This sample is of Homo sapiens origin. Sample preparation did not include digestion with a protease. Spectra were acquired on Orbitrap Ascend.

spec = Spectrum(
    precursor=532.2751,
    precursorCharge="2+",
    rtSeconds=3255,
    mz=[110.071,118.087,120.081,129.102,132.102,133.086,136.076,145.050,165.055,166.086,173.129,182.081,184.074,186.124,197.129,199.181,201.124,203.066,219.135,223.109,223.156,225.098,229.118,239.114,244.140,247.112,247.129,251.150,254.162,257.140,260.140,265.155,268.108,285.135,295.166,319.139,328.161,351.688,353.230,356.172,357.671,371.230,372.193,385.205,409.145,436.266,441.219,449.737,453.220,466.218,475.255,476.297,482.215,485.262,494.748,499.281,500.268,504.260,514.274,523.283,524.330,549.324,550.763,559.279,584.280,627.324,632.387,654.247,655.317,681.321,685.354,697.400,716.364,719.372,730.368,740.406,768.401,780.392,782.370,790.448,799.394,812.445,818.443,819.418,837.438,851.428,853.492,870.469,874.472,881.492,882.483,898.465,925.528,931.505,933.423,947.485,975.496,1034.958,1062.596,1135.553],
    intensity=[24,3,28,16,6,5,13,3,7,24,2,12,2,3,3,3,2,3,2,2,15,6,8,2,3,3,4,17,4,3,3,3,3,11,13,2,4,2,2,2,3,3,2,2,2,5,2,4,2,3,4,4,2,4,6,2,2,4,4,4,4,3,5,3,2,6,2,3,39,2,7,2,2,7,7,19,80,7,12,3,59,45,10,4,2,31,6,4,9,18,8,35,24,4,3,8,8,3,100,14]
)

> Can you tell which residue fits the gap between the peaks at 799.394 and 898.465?
For a gap of 99.071, the match is valine (V), with residue mass 99.068.

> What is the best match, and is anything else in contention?
KLEQGENVF
Probability: 0.99
Other candidates: none

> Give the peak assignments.
Imm-F	120.081
y1	166.086
y2	265.155
b3	371.230
b8-NH3²⁺	441.219
b8²⁺	449.737
b6	685.354
b7-NH3	782.370
b7	799.394
a8	870.469
b8	898.465

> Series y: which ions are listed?
y1 and y2.

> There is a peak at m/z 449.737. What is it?
The peak at m/z 449.737 belongs to b8²⁺, i.e. the first 8 residues (KLEQGENV), charge 2+.